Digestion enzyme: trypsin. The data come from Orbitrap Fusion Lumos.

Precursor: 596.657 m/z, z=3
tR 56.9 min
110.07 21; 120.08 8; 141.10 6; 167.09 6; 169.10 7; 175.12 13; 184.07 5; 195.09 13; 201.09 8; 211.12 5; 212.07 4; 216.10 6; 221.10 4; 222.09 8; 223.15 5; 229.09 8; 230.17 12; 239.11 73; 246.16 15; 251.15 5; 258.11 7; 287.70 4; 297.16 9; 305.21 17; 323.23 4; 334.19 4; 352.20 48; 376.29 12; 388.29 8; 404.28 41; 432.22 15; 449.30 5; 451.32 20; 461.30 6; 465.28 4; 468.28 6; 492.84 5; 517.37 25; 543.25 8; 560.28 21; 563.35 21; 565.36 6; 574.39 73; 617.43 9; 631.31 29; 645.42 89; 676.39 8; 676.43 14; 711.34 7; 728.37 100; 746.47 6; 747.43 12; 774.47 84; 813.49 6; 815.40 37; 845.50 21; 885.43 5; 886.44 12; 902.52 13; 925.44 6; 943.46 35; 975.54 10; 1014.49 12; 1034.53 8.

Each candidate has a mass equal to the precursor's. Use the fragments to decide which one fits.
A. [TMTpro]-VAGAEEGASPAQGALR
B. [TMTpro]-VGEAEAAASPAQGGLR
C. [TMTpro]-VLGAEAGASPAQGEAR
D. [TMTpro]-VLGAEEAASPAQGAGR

The answer is C, [TMTpro]-VLGAEAGASPAQGEAR. Matched b and y ion counts: 2 for A, 3 for B, 17 for C and 7 for D.

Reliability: secure
Fragment ions: int. PA-CO at 141.10; int. PA at 169.10; y1 at 175.12; int. AE at 201.09; int. GAS at 216.10; y2 at 246.16; int. GAE at 258.11; int. PAQ at 297.16; whole tag at 305.21; a1 at 376.29; b1 at 404.28; y4 at 432.22; b2 at 517.37; y5-NH3 at 543.25; y5 at 560.28; b3 at 574.39; a4 at 617.43; y6 at 631.31; b4 at 645.42; y7-NH3 at 711.34; y7 at 728.37; a5 at 746.47; b5 at 774.47; y8 at 815.40; b6 at 845.50; y9 at 886.44; b7 at 902.52; y10-H2O at 925.44; y10 at 943.46; y11 at 1014.49